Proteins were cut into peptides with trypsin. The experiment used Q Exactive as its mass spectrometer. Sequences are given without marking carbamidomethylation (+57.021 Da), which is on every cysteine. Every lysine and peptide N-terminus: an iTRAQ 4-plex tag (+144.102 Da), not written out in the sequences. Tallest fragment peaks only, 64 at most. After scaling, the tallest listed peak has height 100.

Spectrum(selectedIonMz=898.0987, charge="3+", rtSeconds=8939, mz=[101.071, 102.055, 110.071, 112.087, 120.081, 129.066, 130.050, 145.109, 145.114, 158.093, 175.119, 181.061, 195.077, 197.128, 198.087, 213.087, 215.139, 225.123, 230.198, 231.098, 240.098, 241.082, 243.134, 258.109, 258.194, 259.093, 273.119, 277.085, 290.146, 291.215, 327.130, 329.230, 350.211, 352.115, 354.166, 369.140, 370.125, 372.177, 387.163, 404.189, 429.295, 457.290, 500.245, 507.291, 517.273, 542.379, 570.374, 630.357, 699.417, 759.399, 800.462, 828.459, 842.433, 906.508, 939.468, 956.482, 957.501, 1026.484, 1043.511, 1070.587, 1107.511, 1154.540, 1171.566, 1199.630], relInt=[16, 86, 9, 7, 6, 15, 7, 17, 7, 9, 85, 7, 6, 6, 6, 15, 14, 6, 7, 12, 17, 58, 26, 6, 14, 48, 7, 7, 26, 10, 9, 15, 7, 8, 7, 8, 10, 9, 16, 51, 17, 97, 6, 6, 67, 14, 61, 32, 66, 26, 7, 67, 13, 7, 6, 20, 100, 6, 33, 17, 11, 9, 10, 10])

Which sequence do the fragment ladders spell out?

Precursor (3+) at m/z 898.0987: neutral mass 2691.274 Da.

y ladder from the C-terminus, baseline water + proton = 19.018:
y1 175.119: +156.101 = R
y2 290.146: +115.027 = D
y3 404.189: +114.043 = N
y4 517.273: +113.084 = L/I
y5 630.357: +113.084 = L/I
y6 759.399: +129.042 = E
y? 1107.511: +348.112 = a stretch of undetermined residues
The gap from the last y ion to the whole peptide (MH+) is 1584.77, which corresponds to a stretch of undetermined residues

Series: b; read from: N-terminus; start: a proton (1.007):
b1 258.194: +257.187 = L/I with the terminal +144.10
b2 329.230: +71.036 = A
b3 457.290: +128.060 = Q
b4 570.374: +113.084 = L/I
b5 699.417: +129.043 = E
b6 828.459: +129.042 = E
b7 957.501: +129.042 = E
b8 1070.587: +113.086 = L/I
b9 1199.630: +129.043 = E

Across the two ladders, b 1199.630 to the complement of y 1107.511: 386.15 = a stretch of undetermined residues

So far the sequence reads LAQLEEELE<gap 386.15><gap 348.112>ELLNDR, with masses in place of the unread parts. Read L as L or I.

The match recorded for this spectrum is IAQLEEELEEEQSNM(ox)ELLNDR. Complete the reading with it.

386.15 Da is EEQ, whose residues add up to 386.144.
348.112 Da is SNM(ox), whose residues add up to 348.110.
Calculated mass 2691.267 Da; observed 2691.274 Da.

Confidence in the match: almost certain, 99%
Assigned peaks: 101.071: immonium Q | 102.055: immonium E | 112.087: immonium R-17 | 145.109: tag ion | 158.093: y1-17 | 175.119: y1 | 215.139: internal LE-28 | 225.123: internal LE-18 | 230.198: a1 | 231.098: internal EE-28 | 240.098: internal EQ-18 | 241.082: internal EE-18 | 243.134: internal LE | 258.109: internal EQ | 258.194: b1 | 259.093: internal EE | 273.119: y2-17 | 277.085: internal M(ox)E | 290.146: y2 | 329.230: b2 | 354.166: internal LEE-18 | 372.177: internal LEE | 387.163: y3-17 | 404.189: y3 | 429.295: a3 | 457.290: b3 | 500.245: y4-17 | 517.273: y4 | 542.379: a4 | 570.374: b4 | 630.357: y5 | 699.417: b5 | 759.399: y6 | 800.462: a6 | 828.459: b6 | 842.433: y7-64 | 956.482: y8-64 | 957.501: b7 | 1043.511: y9-64 | 1070.587: b8 | 1107.511: y9 | 1171.566: y10-64 | 1199.630: b9